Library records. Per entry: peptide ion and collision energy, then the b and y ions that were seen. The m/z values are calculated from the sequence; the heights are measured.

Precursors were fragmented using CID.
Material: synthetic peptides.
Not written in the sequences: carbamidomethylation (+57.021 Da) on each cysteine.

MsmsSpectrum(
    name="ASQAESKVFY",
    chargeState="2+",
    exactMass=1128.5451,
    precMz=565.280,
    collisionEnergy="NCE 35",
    msms=[(182.08,0.320,"y1"),(287.14,0.050,"b3"),(329.15,0.600,"y2"),(358.17,0.090,"b4"),(401.21,0.050,"b8²⁺"),(428.22,0.050,"y3"),(474.74,0.360,"b9²⁺"),(486.25,0.250,"y8²⁺"),(487.21,0.100,"b5"),(529.76,0.080,"y9²⁺"),(556.31,0.470,"y4"),(574.25,0.030,"b6"),(643.34,0.180,"y5"),(702.34,0.110,"b7"),(772.39,0.190,"y6"),(801.41,0.800,"b8"),(843.42,0.220,"y7"),(948.48,1.000,"b9"),(971.48,0.020,"y8")]
)

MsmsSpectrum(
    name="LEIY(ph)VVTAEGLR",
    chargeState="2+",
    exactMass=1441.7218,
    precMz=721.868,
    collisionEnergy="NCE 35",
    msms=[(243.13,0.080,"b2"),(288.20,0.070,"y2"),(345.22,0.190,"y3"),(356.22,0.040,"b3"),(373.21,0.010,"y7²⁺"),(422.75,0.020,"y8²⁺"),(474.27,0.380,"y4"),(544.26,0.060,"y9²⁺"),(545.30,0.360,"y5"),(599.25,0.180,"b4"),(600.80,1.000,"y10²⁺"),(646.35,0.620,"y6"),(665.33,0.130,"y11²⁺"),(698.32,0.260,"b5"),(745.42,0.290,"y7"),(797.38,0.330,"b6"),(844.49,0.220,"y8"),(898.43,0.190,"b7"),(969.47,0.170,"b8"),(1087.52,0.330,"y9"),(1098.51,0.130,"b9"),(1155.53,0.050,"b10"),(1200.60,0.160,"y10"),(1268.62,0.080,"b11")]
)

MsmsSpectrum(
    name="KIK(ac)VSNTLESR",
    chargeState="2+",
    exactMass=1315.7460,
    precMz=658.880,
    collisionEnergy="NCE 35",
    msms=[(242.19,0.080,"b2"),(262.15,0.170,"y2"),(299.70,0.030,"b5²⁺"),(356.72,0.040,"b6²⁺"),(391.19,0.090,"y3"),(412.29,0.130,"b3"),(453.24,0.030,"y8²⁺"),(504.28,0.070,"y4"),(511.36,0.160,"b4"),(528.31,0.040,"b9²⁺"),(538.29,0.060,"y9²⁺"),(594.83,0.250,"y10²⁺"),(598.39,0.040,"b5"),(605.33,0.120,"y5"),(712.44,0.030,"b6"),(719.37,0.160,"y6"),(806.40,1.000,"y7"),(813.48,0.050,"b7"),(905.47,0.970,"y8"),(926.57,0.060,"b8"),(1055.61,0.200,"b9"),(1075.57,0.800,"y9"),(1142.64,0.030,"b10"),(1188.66,0.310,"y10")]
)

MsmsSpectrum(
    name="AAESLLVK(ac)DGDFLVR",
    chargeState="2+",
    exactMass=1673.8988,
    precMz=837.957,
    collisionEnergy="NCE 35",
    msms=[(272.12,0.010,"b3"),(274.19,0.130,"y2"),(359.16,0.030,"b4"),(387.27,0.210,"y3"),(472.24,0.090,"b5"),(496.26,0.030,"y8²⁺"),(534.34,0.220,"y4"),(545.80,0.020,"y9²⁺"),(571.29,0.030,"b11²⁺"),(585.32,0.220,"b6"),(602.34,0.010,"y10²⁺"),(649.37,0.170,"y5"),(658.88,0.020,"y11²⁺"),(684.39,0.400,"b7"),(701.37,0.020,"b13²⁺"),(702.40,0.080,"y12²⁺"),(706.39,0.370,"y6"),(750.90,0.010,"b14²⁺"),(766.92,0.070,"y13²⁺"),(802.44,0.030,"y14²⁺"),(821.42,0.770,"y7"),(854.50,0.270,"b8"),(969.53,0.230,"b9"),(991.52,1.000,"y8"),(1026.55,0.090,"b10"),(1090.59,0.610,"y9"),(1141.57,0.180,"b11"),(1203.67,0.340,"y10"),(1288.64,0.200,"b12"),(1316.76,0.040,"y11"),(1401.73,0.320,"b13"),(1403.79,0.040,"y12"),(1500.79,0.390,"b14")]
)

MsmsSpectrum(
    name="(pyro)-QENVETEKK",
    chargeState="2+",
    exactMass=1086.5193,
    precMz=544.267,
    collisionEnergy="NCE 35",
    msms=[(241.08,0.180,"b2"),(275.21,0.360,"y2"),(317.67,0.190,"y5²⁺"),(355.12,0.680,"b3"),(367.21,0.020,"y6²⁺"),(404.25,0.050,"y3"),(424.23,0.230,"y7²⁺"),(454.19,0.450,"b4"),(471.21,0.060,"b8²⁺"),(488.75,0.100,"y8²⁺"),(505.30,0.650,"y4"),(583.24,0.190,"b5"),(634.34,1.000,"y5"),(684.28,0.090,"b6"),(733.41,0.170,"y6"),(813.33,0.010,"b7"),(847.45,0.020,"y7"),(941.42,0.060,"b8")]
)

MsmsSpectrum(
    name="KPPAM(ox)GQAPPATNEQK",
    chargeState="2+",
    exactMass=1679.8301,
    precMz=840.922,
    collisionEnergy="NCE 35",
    msms=[(728.35,0.154,"y14²⁺"),(767.87,0.154,"b15²⁺"),(776.87,1.000,"y15²⁺"),(787.39,0.077,"y7"),(797.40,0.461,"b8"),(884.45,0.692,"y8"),(955.48,0.154,"y9"),(1062.54,0.077,"b11"),(1140.56,0.077,"y11"),(1406.67,0.154,"b14"),(1455.69,0.077,"y14")]
)

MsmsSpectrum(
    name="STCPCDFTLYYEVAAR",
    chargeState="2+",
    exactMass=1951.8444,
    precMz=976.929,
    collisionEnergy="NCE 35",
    msms=[(317.19,0.030,"y3"),(416.26,0.040,"y4"),(545.30,0.060,"y5"),(708.37,0.150,"y6"),(721.23,0.020,"b6"),(802.87,1.000,"y13²⁺"),(868.30,0.070,"b7"),(871.43,0.240,"y7"),(882.89,0.390,"y14²⁺"),(933.41,0.060,"y15²⁺"),(969.34,0.030,"b8"),(984.51,0.110,"y8"),(1082.43,0.040,"b9"),(1085.56,0.230,"y9"),(1232.63,0.110,"y10"),(1245.49,0.040,"b10"),(1347.66,0.060,"y11"),(1408.55,0.030,"b11"),(1507.69,0.010,"y12"),(1537.60,0.020,"b12"),(1604.74,0.130,"y13"),(1636.67,0.030,"b13"),(1778.74,0.020,"b15")]
)

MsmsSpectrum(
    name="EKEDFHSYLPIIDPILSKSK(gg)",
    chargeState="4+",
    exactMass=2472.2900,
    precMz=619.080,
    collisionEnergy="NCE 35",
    msms=[(238.65,0.010,"y3²⁺"),(261.16,0.110,"y1"),(262.79,0.020,"b6³⁺"),(282.16,0.010,"y4²⁺"),(325.15,0.020,"b5²⁺"),(334.53,0.010,"y8³⁺"),(338.70,0.040,"y5²⁺"),(346.15,0.020,"b8³⁺"),(348.19,0.060,"y2"),(372.22,0.050,"y9³⁺"),(383.85,0.020,"b9³⁺"),(387.19,0.020,"b3"),(393.67,0.010,"b6²⁺"),(395.25,0.060,"y6²⁺"),(409.92,0.010,"y10³⁺"),(416.20,0.010,"b10³⁺"),(437.19,0.040,"b7²⁺"),(442.27,0.020,"y11³⁺"),(443.77,0.710,"y7²⁺"),(453.89,0.050,"b11³⁺"),(476.28,0.190,"y3"),(479.96,0.030,"y12³⁺"),(491.59,0.030,"b12³⁺"),(501.28,0.230,"y8²⁺"),(502.21,0.130,"b4"),(518.72,0.070,"b8²⁺"),(529.93,0.100,"b13³⁺"),(534.32,0.110,"y13³⁺"),(557.83,0.080,"y9²⁺"),(562.28,0.850,"b14³⁺"),(563.31,0.660,"y4"),(575.26,0.110,"b9²⁺"),(599.97,1.000,"b15³⁺"),(609.01,0.050,"y15³⁺"),(623.79,0.040,"b10²⁺"),(637.67,0.110,"b16³⁺"),(649.28,0.060,"b5"),(658.03,0.230,"y16³⁺"),(662.90,0.090,"y11²⁺"),(666.68,0.150,"b17³⁺"),(676.40,0.780,"y5"),(680.33,0.440,"b11²⁺"),(696.38,0.070,"y17³⁺"),(709.38,0.090,"b18³⁺"),(719.44,0.070,"y12²⁺"),(736.87,0.220,"b12²⁺"),(738.39,0.080,"b19³⁺"),(739.39,0.200,"y18³⁺"),(782.09,0.050,"y19³⁺"),(786.34,0.140,"b6"),(789.48,0.180,"y6"),(794.39,0.590,"b13²⁺"),(800.97,0.060,"y13²⁺"),(842.91,0.270,"b14²⁺"),(844.49,0.060,"y14²⁺"),(886.54,0.140,"y7"),(899.46,0.490,"b15²⁺"),(913.01,0.040,"y15²⁺"),(956.00,0.060,"b16²⁺"),(999.51,0.050,"b17²⁺"),(1001.56,0.030,"y8"),(1036.44,0.030,"b8"),(1149.52,0.020,"b9")]
)